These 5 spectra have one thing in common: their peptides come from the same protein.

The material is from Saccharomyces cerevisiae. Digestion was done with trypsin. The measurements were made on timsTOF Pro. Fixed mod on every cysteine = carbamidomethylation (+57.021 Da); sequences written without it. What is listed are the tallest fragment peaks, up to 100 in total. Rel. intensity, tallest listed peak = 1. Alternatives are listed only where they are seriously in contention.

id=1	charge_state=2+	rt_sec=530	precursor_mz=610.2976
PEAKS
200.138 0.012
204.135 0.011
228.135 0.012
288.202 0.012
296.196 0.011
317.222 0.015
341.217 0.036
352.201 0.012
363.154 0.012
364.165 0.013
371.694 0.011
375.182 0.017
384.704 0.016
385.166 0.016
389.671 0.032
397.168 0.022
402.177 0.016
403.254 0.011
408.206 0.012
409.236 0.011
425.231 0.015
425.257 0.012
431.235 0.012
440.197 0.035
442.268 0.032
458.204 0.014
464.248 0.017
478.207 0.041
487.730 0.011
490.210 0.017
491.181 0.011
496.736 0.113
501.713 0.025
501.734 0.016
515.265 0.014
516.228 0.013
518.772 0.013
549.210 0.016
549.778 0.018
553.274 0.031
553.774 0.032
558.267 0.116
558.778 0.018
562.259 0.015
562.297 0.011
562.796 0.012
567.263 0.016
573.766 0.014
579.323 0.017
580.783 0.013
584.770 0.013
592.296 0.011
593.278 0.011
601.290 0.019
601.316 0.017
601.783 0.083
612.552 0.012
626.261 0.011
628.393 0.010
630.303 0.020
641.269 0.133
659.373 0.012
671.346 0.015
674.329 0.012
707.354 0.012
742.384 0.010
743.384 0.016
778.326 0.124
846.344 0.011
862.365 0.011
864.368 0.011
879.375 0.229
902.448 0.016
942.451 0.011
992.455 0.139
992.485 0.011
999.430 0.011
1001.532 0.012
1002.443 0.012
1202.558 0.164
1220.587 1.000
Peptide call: NIITHYNCGK
Confidence: 99%
Peak labels: 200.138 is a2+ | 204.135 is y2+ | 228.135 is b2+ | 341.217 is b3+ | 364.165 is y3+ | 371.694 is b6++ | 389.671 is y6++ | 402.177 is internal THY | 440.197 is y7++ | 442.268 is b4+ | 478.207 is y4+ | 487.730 is y8-H2O++ | 496.736 is y8++ | 553.274 is y9++ | 553.774 is y9++ 13C | 562.297 is b5-NH3+ | 579.323 is b5+ | 601.290 is prec-H2O++ | 601.783 is prec-NH3++ | 641.269 is y5+ | 742.384 is b6+ | 778.326 is y6+ | 862.365 is y7-NH3+ | 879.375 is y7+ | 992.455 is y8+ | 999.430 is b8-NH3+

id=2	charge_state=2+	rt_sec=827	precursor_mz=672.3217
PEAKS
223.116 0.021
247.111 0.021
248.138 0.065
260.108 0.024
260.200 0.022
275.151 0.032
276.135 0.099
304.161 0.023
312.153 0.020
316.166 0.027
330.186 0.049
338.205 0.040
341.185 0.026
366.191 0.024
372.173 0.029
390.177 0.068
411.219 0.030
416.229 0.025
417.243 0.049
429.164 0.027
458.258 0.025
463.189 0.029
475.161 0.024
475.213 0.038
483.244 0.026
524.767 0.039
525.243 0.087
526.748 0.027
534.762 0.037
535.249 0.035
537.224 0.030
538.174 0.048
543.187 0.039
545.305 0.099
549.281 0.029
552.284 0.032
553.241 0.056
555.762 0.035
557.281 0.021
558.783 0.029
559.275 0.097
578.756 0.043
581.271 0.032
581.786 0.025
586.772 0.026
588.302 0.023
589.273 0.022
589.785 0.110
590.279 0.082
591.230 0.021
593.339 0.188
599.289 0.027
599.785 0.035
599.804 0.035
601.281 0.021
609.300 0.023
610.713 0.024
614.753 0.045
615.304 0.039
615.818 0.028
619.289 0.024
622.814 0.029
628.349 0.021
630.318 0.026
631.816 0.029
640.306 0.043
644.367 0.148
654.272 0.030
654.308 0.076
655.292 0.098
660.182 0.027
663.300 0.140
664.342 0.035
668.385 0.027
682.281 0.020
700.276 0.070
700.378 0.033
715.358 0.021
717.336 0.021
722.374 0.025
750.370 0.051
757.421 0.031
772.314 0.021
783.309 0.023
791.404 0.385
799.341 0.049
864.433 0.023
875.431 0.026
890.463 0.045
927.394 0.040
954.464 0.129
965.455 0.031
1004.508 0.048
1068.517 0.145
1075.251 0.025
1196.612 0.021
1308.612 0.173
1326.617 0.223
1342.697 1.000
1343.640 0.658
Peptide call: FQNYM[+15.9949]VQLER
Confidence: 99%
Peak labels: 248.138 is a2+ | 276.135 is b2+ | 304.161 is y2+ | 372.173 is b3-H2O+ | 390.177 is b3+ | 417.243 is y3+ | 525.243 is a4+ | 534.762 is y8++ | 545.305 is y4+ | 553.241 is b4+ | 589.785 is y9-H2O++ | 590.279 is y9-NH3++ | 644.367 is y5+ | 700.276 is b5+ | 791.404 is y6+ | 799.341 is b6+ | 927.394 is b7+ | 954.464 is y7+ | 1004.508 is y8-CH4SO+ | 1068.517 is y8+ | 1343.640 is prec+

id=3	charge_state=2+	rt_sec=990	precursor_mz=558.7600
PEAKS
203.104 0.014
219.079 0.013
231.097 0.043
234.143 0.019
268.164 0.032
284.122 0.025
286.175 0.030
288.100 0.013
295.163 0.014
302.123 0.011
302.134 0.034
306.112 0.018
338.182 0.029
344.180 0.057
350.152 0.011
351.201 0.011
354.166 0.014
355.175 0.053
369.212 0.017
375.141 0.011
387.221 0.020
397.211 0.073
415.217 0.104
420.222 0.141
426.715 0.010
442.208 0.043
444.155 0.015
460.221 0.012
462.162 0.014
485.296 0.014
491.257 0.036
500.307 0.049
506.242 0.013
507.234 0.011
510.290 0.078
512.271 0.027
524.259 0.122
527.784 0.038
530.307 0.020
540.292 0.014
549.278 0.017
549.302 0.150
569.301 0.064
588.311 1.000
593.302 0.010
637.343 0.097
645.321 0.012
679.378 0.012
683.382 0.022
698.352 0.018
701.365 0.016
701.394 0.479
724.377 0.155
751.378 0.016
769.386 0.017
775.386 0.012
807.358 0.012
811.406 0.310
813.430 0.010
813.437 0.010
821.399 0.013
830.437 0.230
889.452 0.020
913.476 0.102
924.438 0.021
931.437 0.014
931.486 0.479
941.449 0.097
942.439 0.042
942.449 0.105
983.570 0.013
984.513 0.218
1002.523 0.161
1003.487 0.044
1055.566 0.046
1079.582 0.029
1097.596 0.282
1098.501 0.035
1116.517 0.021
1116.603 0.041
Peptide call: SSMSSLWYR
Confidence: 99%
Peak labels: 288.100 is b3-H2O+ | 306.112 is b3+ | 338.182 is y2+ | 462.162 is b5-H2O+ | 506.242 is y8-H2O++ | 507.234 is y3-NH3+ | 524.259 is y3+ | 637.343 is y4+ | 724.377 is y5+ | 811.406 is y6+ | 924.438 is y7-H2O+ | 942.449 is y7+ | 1116.517 is prec+

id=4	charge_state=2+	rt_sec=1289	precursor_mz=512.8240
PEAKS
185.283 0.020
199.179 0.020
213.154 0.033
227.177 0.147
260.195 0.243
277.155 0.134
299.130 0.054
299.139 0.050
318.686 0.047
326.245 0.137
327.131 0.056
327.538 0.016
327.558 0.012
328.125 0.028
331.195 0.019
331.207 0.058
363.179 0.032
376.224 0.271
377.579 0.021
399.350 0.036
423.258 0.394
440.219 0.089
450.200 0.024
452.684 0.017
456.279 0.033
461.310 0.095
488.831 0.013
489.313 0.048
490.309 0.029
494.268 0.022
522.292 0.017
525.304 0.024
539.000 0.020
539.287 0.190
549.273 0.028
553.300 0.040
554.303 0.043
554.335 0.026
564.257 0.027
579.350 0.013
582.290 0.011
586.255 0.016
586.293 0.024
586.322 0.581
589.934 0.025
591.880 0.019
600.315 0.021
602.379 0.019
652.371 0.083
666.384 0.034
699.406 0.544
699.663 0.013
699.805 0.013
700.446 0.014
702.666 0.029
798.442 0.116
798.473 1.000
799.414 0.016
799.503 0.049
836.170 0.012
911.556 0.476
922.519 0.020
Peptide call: ILVIYYLK
Confidence: 99%
Peak labels: 199.179 is a2+ | 227.177 is b2+ | 260.195 is y2+ | 277.155 is internal IY | 299.139 is internal YY-CO | 326.245 is b3+ | 327.131 is internal YY | 376.224 is internal VIY | 423.258 is y3+ | 440.219 is internal IYY | 456.279 is y7++ | 539.287 is internal VIYY | 553.300 is internal IYYL | 586.322 is y4+ | 602.379 is b5+ | 699.406 is y5+ | 798.473 is y6+ | 911.556 is y7+

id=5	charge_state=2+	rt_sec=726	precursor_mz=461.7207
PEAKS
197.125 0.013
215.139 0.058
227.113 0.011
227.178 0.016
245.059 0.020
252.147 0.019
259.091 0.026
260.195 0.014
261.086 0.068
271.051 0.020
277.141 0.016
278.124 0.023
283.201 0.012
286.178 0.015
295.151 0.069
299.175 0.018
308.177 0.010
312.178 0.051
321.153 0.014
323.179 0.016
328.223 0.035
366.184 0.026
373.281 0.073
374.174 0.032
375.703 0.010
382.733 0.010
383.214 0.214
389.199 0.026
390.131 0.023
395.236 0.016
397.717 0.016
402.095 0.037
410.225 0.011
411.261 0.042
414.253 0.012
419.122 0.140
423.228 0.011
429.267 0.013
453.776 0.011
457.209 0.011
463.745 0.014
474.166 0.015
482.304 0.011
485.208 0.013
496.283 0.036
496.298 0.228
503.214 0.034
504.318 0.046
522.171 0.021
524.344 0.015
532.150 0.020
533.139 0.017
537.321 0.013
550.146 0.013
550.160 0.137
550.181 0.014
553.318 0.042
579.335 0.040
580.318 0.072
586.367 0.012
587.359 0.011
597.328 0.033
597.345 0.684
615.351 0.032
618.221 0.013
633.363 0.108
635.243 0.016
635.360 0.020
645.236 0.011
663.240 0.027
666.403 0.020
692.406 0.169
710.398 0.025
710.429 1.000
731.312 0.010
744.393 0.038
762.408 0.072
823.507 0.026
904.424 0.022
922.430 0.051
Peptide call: CEEMIIK
Confidence: 99%
Peak labels: 260.195 is y2+ | 308.177 is y5-H2O++ | 373.281 is y3+ | 419.122 is b3+ | 504.318 is y4+ | 532.150 is b4-H2O+ | 550.160 is b4+ | 615.351 is y5-H2O+ | 633.363 is y5+ | 645.236 is b5-H2O+ | 663.240 is b5+ | 744.393 is y6-H2O+ | 762.408 is y6+ | 922.430 is prec+

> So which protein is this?
Vacuolar morphogenesis protein 6 (VAM6, Q07468).

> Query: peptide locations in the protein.
SSMSSLWYR (246-254), FQNYMVQLER (457-466), CEEMIIK (477-483), ILVIYYLK (690-697), NIITHYNCGK (1009-1018).

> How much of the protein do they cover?
Of the 1049 residues in the protein, the peptides cover 44, or 4%.